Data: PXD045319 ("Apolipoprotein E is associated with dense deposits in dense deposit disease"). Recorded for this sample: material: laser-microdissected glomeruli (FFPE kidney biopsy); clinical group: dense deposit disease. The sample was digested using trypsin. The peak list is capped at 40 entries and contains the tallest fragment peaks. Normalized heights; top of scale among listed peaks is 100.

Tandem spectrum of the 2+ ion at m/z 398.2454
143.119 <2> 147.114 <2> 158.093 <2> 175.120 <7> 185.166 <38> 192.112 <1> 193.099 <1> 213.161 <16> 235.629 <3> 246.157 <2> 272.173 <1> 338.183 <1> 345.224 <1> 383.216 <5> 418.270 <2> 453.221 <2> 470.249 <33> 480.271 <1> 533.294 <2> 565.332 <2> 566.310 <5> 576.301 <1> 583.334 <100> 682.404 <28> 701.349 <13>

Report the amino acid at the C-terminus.
That is arginine (R).

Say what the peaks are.
158.093 = y1-17, 175.120 = y1, 185.166 = a2, 213.161 = b2, 235.629 = y4^2+, 246.157 = y2, 338.183 = int ISH, 383.216 = y3, 453.221 = y4-17, 470.249 = y4, 566.310 = y5-17, 583.334 = y5, 682.404 = y6

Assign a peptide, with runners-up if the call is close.
IVISHAR, probability 0.99

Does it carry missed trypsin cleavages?
Missed sites: 0.

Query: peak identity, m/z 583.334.
The peak at m/z 583.334 belongs to y5, i.e. the last 5 residues (ISHAR), charge 1+.